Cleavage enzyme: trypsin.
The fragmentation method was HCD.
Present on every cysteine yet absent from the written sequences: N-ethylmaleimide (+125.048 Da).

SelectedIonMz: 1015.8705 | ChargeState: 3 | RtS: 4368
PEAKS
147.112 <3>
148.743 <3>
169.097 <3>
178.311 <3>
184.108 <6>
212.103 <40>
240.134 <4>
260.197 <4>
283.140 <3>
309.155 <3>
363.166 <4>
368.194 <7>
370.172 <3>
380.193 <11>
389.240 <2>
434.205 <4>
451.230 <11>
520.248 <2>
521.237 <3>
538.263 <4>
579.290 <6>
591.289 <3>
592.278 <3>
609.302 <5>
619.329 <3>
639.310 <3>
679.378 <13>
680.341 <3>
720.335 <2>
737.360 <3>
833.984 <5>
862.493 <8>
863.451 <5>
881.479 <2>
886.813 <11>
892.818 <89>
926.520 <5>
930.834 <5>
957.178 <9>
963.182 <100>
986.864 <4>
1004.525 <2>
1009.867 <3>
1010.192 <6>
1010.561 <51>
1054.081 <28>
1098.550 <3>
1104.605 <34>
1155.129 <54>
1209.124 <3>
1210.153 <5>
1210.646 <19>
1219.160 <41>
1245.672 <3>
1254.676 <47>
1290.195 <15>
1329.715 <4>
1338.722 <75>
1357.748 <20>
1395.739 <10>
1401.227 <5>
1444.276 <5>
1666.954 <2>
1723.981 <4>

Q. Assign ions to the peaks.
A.
| m/z | ion |
|---|---|
| 963.182 | y27(3+) |
| 1338.722 | y25(2+) |
| 1155.129 | y21(2+) |
| 1010.561 | y18(2+) |
| 1254.676 | y23(2+) |
| 1219.160 | y22(2+) |
| 212.103 | PN internal |
| 1104.605 | y20(2+) |
| 1054.081 | y19(2+) |
| 1357.748 | y11 |
| 1210.646 | y22-NH3(2+) |
| 1290.195 | y24(2+) |
| 679.378 | y11(2+) |
| 451.230 | PNPAA internal |
| 380.193 | APNP internal |
| 1395.739 | y26(2+) |
| 862.493 | y15(2+) |
| 368.194 | PAAQ internal |
| 1010.192 | precursor-NH3(3+) |
| 184.108 | PN-CO internal |
| 579.290 | PNPAAQ internal |
| 863.451 | y7 |
| 930.834 | y26(3+) |
| 833.984 | y14(2+) |
| 926.520 | y16(2+) |
| 609.302 | b7 |
| 1444.276 | y27(2+) |
| 1210.153 | y22-H2O(2+) |
| 986.864 | y28(3+) |
| 260.197 | y2 |
| 240.134 | PAA internal |
| 1723.981 | y15 |
| 538.263 | b6 |
| 1329.715 | y25-H2O(2+) |
| 521.237 | b6-NH3 |
| 370.172 | b4 |
| 309.155 | PNP internal |
| 592.278 | b7-NH3 |
| 169.097 | AP internal |
| 737.360 | b8 |
| 1009.867 | precursor-H2O(3+) |
| 1245.672 | y23-H2O(2+) |
| 147.112 | y1 |
| 591.289 | b7-H2O |
| 619.329 | y5 |
| 283.140 | APN internal |
| 389.240 | y3 |
| 1666.954 | y14 |
| 720.335 | b8-NH3 |
| 520.248 | b6-H2O |

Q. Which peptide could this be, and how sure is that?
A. SAPNPAAQTTSPAQGPVIPQRLPFTEELK (99%)